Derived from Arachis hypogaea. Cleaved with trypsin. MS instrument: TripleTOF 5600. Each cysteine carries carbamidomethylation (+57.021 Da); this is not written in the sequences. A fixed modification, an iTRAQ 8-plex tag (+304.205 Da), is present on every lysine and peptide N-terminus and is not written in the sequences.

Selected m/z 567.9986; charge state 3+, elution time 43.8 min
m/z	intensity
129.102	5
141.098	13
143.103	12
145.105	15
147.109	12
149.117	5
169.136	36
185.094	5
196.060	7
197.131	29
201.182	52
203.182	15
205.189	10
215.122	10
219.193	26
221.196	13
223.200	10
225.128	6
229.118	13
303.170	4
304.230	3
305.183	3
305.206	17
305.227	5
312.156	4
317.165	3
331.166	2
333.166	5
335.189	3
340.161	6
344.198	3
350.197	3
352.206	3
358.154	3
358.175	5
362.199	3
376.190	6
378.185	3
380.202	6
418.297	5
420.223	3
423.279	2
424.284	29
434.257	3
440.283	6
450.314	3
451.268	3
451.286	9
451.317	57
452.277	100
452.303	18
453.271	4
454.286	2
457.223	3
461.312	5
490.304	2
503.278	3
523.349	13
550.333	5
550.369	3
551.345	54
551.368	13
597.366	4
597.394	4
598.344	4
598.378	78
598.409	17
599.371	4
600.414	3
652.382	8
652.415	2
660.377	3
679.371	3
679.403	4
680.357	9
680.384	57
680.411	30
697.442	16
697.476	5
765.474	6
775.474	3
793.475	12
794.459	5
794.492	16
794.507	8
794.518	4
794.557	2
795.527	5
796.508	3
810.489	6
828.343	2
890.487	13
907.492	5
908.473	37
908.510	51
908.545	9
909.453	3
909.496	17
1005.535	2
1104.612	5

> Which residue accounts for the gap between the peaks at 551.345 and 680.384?
Gap: 129.039 | Match: glutamate (E) | Residue mass: 129.043

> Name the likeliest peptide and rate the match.
FVELDPVFK
Estimated confidence: near certain, 99%
Next best: none close

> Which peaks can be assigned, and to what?
229.118 VE internal; 312.156 DPV internal; 424.284 a1; 451.317 y1; 452.277 b1; 457.223 VELD internal; 523.349 a2; 551.345 b2; 598.378 y2; 652.382 a3; 680.384 b3; 680.411 y3-NH3; 697.442 y3; 765.474 a4; 775.474 b4-H2O; 793.475 b4; 794.507 y4; 890.487 b5-H2O; 908.510 b5; 1005.535 b6; 1104.612 b7

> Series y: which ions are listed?
y1, y2, y3 and y4.

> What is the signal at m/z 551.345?
m/z 551.345 is due to b2, that is, the first 2 residues (FV), charge 1+.

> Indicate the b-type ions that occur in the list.
b1, b2, b3, b4, b5, b6 and b7.